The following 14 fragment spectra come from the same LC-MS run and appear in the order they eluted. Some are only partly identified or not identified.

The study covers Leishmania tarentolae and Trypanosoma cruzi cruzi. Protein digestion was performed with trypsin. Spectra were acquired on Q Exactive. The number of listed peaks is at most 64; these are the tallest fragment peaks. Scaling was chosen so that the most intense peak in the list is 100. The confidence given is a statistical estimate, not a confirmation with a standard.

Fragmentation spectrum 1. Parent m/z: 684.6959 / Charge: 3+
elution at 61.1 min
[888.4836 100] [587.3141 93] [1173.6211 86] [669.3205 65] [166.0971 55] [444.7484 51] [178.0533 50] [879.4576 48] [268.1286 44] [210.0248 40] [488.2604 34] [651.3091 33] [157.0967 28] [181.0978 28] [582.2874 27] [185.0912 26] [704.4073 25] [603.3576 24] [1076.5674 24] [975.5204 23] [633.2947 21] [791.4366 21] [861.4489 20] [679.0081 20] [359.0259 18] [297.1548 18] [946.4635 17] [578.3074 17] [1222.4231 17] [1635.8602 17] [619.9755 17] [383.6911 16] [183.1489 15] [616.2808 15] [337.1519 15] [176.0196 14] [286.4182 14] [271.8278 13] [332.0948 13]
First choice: SPSTGPAAPIPTSPSTSGGRVK
Confidence in the match: 90%
Monoisotopic mass: 2051.0647 Da
Specificity: one end was not made by the enzyme
Order not shown by the fragments: S1-P2, S3-A8, P9-I10, S17-K22
Interpreted peaks:
mz,ion
157.0967,a2
185.0912,b2
297.1548,int(GPAA)
444.7484,y9++
488.2604,y10++
578.3074,y12-H2O++
587.3141,y12++
603.3576,y6
651.3091,b8-H2O
669.3205,b8
704.4073,y7
791.4366,y8
861.4489,b10-H2O
879.4576,b10
888.4836,y9
975.5204,y10
1076.5674,y11
1173.6211,y12

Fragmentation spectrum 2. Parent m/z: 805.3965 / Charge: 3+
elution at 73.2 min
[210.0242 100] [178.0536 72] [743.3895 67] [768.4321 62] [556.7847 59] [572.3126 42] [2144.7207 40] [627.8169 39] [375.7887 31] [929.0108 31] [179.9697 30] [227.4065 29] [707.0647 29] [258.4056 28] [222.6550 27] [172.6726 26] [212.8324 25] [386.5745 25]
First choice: SGEKEVLPAC[Carbamidomethyl]SPQC[Carbamidomethyl]TPVTPAQR via the M+2 peak
Confidence in the match: 60%
Interpreted peaks:
mz,ion
572.3126,y5
627.8169,y11++
743.3895,b7
768.4321,y7

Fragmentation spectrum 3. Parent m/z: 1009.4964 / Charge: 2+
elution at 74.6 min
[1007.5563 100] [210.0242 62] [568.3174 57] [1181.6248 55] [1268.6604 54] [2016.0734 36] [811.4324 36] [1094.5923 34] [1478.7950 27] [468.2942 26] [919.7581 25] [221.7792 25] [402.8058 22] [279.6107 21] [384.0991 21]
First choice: TDASSSSLSSSPVAATPQAPR via the M+1 peak
Confidence in the match: 90%
Monoisotopic mass: 2015.9760 Da
Order not shown by the fragments: T1-L8, P12-V13, A14-T16, P17-R21
Interpreted peaks:
mz,ion
568.3174,y5
811.4324,y8
1007.5563,y10
1094.5923,y11
1181.6248,y12
1268.6604,y13

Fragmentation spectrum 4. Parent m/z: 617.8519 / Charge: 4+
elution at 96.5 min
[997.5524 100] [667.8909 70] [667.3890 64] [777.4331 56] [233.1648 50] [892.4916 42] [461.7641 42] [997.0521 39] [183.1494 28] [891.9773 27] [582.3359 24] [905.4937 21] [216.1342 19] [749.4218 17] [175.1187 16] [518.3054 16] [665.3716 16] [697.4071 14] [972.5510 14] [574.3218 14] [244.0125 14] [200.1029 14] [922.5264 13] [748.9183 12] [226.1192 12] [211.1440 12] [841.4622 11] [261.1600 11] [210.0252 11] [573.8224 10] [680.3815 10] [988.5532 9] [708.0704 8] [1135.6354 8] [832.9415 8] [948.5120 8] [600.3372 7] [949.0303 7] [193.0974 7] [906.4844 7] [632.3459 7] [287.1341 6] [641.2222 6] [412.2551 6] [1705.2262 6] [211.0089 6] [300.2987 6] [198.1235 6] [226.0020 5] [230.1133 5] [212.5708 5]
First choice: LFSKPITQGYVAQLPQPAPTRR
Confidence in the match: 99%
Monoisotopic mass: 2467.3700 Da
Specificity: one end was not made by the enzyme
Order not shown by the fragments: L1-F2, S3-K4, P5-I6, V11-A12, P15-Q16, P17-R21
Interpreted peaks:
mz,ion
175.1187,y1
183.1494,int(PI-CO)
198.1235,int(PQ-CO)
200.1029,int(AQ)
211.1440,int(PI)
216.1342,int(SK)
226.1192,int(PQ)
230.1133,int(TQ)
233.1648,a2
261.1600,b2
287.1341,int(TQG)
412.2551,int(VAQL)
461.7641,y8++
518.3054,y9++
573.8224,y10-NH3++
574.3218,y10-NH3++ iso1
582.3359,y10++
667.3890,y12++
667.8909,y12++ iso1
680.3815,y6-NH3
697.4071,y6
748.9183,y13++
749.4218,y13++ iso1
777.4331,y14++
832.9415,y15-NH3++
841.4622,y15++
891.9773,y16++
905.4937,y8-NH3
922.5264,y8
972.5510,b9
997.0521,y18++

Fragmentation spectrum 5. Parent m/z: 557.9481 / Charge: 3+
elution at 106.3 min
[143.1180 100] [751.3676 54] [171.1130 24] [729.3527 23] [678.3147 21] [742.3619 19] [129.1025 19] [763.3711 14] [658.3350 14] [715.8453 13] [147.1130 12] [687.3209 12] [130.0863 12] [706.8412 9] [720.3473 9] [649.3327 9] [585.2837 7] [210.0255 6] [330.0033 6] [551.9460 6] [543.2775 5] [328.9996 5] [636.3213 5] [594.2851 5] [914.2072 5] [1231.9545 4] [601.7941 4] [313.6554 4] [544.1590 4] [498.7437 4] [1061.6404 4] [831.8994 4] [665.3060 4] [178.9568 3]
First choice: GLADISTEMKELAKK with a calcium ion in place of two protons (+37.947 Da); the site is not settled
Confidence in the match: 40%
Interpreted peaks:
mz,ion
129.1025,y1-H2O
130.0863,y1-NH3
143.1180,a2
147.1130,y1
171.1130,b2
498.7437,y8-H2O++
551.9460,prec-H2O+++
601.7941,y10++
649.3327,y11-H2O++
658.3350,b7
706.8412,y12-H2O++
715.8453,y12++
742.3619,y13-H2O++
751.3676,y13++
763.3711,b14++

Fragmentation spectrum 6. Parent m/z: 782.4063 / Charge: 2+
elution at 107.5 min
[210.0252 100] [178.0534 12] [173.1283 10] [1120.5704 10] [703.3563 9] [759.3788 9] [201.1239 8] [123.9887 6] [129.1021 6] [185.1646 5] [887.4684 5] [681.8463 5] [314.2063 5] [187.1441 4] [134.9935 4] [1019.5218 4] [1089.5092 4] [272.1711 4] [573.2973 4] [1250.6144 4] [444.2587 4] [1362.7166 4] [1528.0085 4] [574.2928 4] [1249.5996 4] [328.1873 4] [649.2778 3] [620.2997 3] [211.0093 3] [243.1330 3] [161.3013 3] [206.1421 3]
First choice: SLLETMKWEATPR via the M+2 peak
Confidence in the match: 99%
Monoisotopic mass: 1560.7970 Da
Order not shown by the fragments: S1-L2, E4-M6, A10-T11, P12-R13
Interpreted peaks:
mz,ion
173.1283,a2
201.1239,b2
272.1711,y2
314.2063,b3
444.2587,y4
573.2973,y5
759.3788,y6
887.4684,y7

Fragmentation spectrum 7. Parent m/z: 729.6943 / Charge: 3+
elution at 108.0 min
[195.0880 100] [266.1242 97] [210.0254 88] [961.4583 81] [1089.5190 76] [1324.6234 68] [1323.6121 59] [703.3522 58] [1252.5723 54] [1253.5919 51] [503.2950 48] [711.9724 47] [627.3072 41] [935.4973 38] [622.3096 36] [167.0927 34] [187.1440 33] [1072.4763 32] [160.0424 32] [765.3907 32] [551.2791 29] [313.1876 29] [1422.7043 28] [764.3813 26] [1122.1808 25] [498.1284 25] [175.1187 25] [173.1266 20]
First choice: GHAVWAAAVAYQDDIDKAER via the M+1 peak
Confidence in the match: 99%
Monoisotopic mass: 2185.0552 Da
Order not shown by the fragments: G1-H2, V4-W5, D13-D16, K17-E19
Interpreted peaks:
mz,ion
167.0927,a2
175.1187,y1
195.0880,b2
266.1242,b3
313.1876,int(AAAV)
503.2950,y4
551.2791,b5
622.3096,b6
764.3813,b8
765.3907,b8 iso1
961.4583,y8
1072.4763,y9-NH3
1089.5190,y9
1252.5723,y10
1323.6121,y11
1324.6234,y11 iso1
1422.7043,y12

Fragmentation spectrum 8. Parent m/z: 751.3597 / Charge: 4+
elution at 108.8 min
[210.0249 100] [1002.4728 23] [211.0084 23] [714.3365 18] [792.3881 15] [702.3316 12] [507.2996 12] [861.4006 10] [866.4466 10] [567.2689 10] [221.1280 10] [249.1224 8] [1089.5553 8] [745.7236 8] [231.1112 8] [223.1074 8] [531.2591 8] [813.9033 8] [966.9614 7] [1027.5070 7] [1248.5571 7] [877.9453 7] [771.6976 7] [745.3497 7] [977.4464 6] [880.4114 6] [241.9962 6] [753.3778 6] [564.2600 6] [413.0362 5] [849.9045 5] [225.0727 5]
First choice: AGKHLPGTVAMAHSGPNQN[Deamidated]GSQFFFNMR
Confidence in the match: 75%
Not ruled out: AGKHLPGTVAMAHSGPN[Deamidated]QNGSQFFFNMR - 5%
Interpreted peaks (best match):
mz,ion
221.1280,b7+++
507.2996,b5
567.2689,y4
714.3365,y5
813.9033,b17++
861.4006,y6
877.9453,b18++
1248.5571,y10

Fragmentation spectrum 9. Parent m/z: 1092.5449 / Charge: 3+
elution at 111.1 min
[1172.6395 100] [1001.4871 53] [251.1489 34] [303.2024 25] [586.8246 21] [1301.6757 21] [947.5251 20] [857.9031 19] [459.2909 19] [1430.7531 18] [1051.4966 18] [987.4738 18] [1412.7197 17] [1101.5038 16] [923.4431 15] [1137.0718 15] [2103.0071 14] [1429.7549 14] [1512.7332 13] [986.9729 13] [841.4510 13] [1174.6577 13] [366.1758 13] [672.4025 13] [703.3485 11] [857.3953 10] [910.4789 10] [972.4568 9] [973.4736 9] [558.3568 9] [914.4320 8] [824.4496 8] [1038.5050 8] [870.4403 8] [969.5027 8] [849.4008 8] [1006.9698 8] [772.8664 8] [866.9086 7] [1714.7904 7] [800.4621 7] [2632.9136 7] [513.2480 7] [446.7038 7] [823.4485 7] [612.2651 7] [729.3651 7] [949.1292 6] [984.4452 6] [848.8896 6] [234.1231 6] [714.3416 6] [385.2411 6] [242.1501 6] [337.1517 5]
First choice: LHDFSKLC[Carbamidomethyl]PPSSSSSTLQEPQFQNVGVVGK via the M+2 peak
Confidence in the match: 90%
Monoisotopic mass: 3272.6136 Da
Order not shown by the fragments: L1-H2, S5-L7, P9-L17, P20-Q21, G26-V27, V28-K30
Interpreted peaks:
mz,ion
242.1501,int(LQ)
251.1489,b2
303.2024,y3
366.1758,b3
385.2411,y4-NH3
459.2909,y5
513.2480,b4
558.3568,y6
586.8246,y11++
672.4025,y7
800.4621,y8
823.4485,b7-H2O
824.4496,b7-H2O iso1
841.4510,b7
857.3953,b16-H2O++
857.9031,b16-H2O++ iso1
914.4320,b17-NH3++
947.5251,y9
986.9729,b18++
987.4738,b18++ iso1
1001.4871,b8
1051.4966,b19++
1137.0718,y22++
1172.6395,y11
1301.6757,y12
1412.7197,y13-NH3
1429.7549,y13
1430.7531,y13 iso1
1714.7904,b16-NH3

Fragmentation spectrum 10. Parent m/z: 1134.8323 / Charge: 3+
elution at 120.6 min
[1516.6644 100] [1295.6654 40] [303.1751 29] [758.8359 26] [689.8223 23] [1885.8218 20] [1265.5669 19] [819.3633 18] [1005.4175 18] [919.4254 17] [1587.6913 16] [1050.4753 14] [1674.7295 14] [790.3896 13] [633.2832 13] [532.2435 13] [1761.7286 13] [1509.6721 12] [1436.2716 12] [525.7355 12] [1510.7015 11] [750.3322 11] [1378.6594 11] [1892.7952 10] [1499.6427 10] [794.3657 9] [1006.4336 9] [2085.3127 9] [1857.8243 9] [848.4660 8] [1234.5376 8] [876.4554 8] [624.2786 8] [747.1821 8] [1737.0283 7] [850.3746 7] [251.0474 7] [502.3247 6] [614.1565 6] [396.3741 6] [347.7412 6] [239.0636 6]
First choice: RYEQAAAEMSQLMMSSAPANTQADSAEGGDQR via the M+1 peak
Confidence in the match: 90%
Monoisotopic mass: 3400.4718 Da
Order not shown by the fragments: R1-A7, S10-Q11, P18-N20, T21-Q22, A23-D24, S25-E27, G28-D30, Q31-R32
Interpreted peaks:
mz,ion
303.1751,y2
525.7355,b9++
532.2435,y5
624.2786,b11-H2O++
633.2832,b11++
689.8223,b12++
750.3322,y15-NH3++
758.8359,y15++
790.3896,b7
794.3657,y16++
819.3633,y8
919.4254,b8
1005.4175,y10
1050.4753,b9
1234.5376,y12
1265.5669,b11
1378.6594,b12
1499.6427,y15-NH3
1509.6721,b13
1516.6644,y15
1587.6913,y16
1674.7295,y17
1761.7286,y18
1857.8243,a17
1885.8218,b17
1892.7952,y19

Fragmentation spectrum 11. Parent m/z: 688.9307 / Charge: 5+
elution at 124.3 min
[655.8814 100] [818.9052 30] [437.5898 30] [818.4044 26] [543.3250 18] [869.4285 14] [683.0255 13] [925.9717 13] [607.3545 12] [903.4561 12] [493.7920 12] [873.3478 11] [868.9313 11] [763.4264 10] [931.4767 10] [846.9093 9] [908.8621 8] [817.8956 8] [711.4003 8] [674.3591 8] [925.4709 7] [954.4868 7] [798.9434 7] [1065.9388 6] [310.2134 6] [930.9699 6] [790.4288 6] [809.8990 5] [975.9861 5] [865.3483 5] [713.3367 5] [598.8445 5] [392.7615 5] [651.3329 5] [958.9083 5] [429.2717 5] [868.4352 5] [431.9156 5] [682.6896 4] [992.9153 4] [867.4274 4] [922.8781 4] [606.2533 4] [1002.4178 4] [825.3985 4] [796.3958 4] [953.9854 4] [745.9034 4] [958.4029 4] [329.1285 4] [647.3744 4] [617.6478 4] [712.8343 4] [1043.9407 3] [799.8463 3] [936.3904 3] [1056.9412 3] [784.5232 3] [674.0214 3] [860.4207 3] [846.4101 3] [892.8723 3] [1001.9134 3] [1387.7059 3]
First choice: VSC[Carbamidomethyl]ADC[Carbamidomethyl]PTPYAKDLEVASQPQVSDVLAVARR, carrying a calcium ion in place of two protons (+37.947 Da) at an undetermined site
Confidence in the match: 40%
Interpreted peaks:
mz,ion
329.1285,b3-H2O
392.7615,y7++
437.5898,y12+++
493.7920,y9++
543.3250,y10++
598.8445,y11-NH3++
607.3545,y11++
647.3744,y12-NH3++
655.8814,y12++
711.4003,y13-NH3++
763.4264,y14++
784.5232,y7
790.4288,y15-NH3++
798.9434,y15++
873.3478,b15++
922.8781,b16++
958.4029,b17++
958.9083,b17++ iso1
992.9153,b18-H2O++
1001.9134,b18++
1002.4178,b18++ iso1
1056.9412,b19-H2O++
1065.9388,b19++

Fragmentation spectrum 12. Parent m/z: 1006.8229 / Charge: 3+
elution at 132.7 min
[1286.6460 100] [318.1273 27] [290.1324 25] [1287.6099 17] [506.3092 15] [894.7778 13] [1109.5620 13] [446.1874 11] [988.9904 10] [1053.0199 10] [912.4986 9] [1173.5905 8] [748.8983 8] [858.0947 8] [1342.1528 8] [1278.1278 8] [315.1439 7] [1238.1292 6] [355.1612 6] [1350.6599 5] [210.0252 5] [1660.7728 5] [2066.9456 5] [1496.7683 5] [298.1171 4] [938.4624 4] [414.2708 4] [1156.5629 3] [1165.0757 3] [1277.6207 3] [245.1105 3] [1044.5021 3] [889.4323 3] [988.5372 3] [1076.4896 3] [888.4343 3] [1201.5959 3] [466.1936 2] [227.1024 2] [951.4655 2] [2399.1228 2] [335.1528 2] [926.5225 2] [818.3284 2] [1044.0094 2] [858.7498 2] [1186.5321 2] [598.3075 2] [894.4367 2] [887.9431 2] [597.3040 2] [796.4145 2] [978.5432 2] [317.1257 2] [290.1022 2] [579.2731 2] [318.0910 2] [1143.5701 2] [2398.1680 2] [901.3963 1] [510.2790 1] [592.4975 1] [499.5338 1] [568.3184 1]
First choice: MWQPEQLQTTYDAIREDKYDAFIR via the M+1 peak
Confidence in the match: 99%
Monoisotopic mass: 3016.4389 Da
Order not shown by the fragments: M1-W2, P4-E5, Y11-D12, A13-R15, E16-D17, K18-D20, A21-R24
Interpreted peaks:
mz,ion
227.1024,int(PE)
290.1324,a2
315.1439,int(WQ)
318.1273,b2
355.1612,int(QPE)
446.1874,b3
506.3092,y4
748.8983,y12++
858.0947,y21+++
887.9431,y14++
912.4986,y7
938.4624,y15++
988.9904,y16++
1044.0094,y17-H2O++
1044.5021,y17-NH3++
1053.0199,y17++
1109.5620,y18++
1156.5629,y9
1165.0757,y19-NH3++
1173.5905,y19++
1278.1278,y21-NH3++
1286.6460,y21++
1342.1528,y22-NH3++
1350.6599,y22++

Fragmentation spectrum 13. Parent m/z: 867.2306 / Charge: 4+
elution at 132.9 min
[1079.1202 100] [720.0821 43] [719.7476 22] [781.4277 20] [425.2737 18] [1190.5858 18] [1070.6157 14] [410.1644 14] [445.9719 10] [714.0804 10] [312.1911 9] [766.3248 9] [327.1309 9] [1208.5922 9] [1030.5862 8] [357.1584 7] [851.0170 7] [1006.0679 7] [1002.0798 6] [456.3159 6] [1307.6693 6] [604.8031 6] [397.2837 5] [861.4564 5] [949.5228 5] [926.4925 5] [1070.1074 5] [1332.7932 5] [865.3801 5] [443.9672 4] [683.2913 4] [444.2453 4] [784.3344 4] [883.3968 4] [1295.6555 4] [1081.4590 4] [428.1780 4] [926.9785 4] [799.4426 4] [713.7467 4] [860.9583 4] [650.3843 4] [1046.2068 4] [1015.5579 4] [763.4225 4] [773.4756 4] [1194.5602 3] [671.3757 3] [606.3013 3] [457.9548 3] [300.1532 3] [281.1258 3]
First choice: TPIIPQMPGGDTVPGSNTGVLVGYLLHRHPVLK via the M+2 peak
Confidence in the match: 90%
Monoisotopic mass: 3462.8810 Da
Order not shown by the fragments: T1-I3, P5-Q6, P8-T12, S16-T18, G19-V22, G23-H29, P30-K33
Interpreted peaks:
mz,ion
312.1911,b3
327.1309,int(PGGD)
357.1584,int(PQM)
425.2737,b4
428.1780,int(PGGDT)
456.3159,y4
650.3843,b6
719.7476,y20+++
720.0821,y20+++ iso1
763.4225,b7-H2O
781.4277,b7
851.0170,y15++
861.4564,b8-NH3
1002.0798,y18++
1030.5862,y19++
1070.1074,y20-H2O++
1070.6157,y20-NH3++
1079.1202,y20++
1190.5858,b12-H2O
1208.5922,b12
1307.6693,b13
1332.7932,y11

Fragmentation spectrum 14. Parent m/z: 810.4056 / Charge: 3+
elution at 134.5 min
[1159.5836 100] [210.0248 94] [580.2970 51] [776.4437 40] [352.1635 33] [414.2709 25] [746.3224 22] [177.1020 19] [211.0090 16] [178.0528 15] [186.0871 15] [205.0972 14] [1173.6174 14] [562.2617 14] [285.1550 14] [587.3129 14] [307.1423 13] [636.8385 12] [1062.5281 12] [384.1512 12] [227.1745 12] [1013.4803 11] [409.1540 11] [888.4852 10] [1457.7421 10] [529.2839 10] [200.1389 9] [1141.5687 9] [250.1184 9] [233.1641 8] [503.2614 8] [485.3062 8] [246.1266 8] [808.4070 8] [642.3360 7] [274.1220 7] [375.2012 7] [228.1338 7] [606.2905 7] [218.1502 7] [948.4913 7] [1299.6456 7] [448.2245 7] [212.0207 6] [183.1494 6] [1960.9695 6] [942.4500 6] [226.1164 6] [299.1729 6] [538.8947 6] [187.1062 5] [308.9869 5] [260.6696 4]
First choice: GFFLNYMVANLPGGGN[Deamidated]GPHAPVAK
Confidence in the match: 98%
Monoisotopic mass: 2428.1998 Da
Order not shown by the fragments: G1-F2, L4-V8, A9-N10, G15-N16, G17-H19, P21-V22, A23-K24
Interpreted peaks:
mz,ion
177.1020,a2
186.0871,int(AN)
200.1389,y2-H2O
205.0972,b2
218.1502,y2
228.1338,int(LN)
285.1550,int(VAN)
299.1729,int(ANL)
352.1635,b3
375.2012,int(FLN)
384.1512,int(PGGGN[Deamidated])
409.1540,int(NYM)
414.2709,y4
485.3062,y5
503.2614,y11++
562.2617,b5-NH3
580.2970,y13++
636.8385,y14++
776.4437,y8
948.4913,y10
1062.5281,y12
1159.5836,y13
1457.7421,y16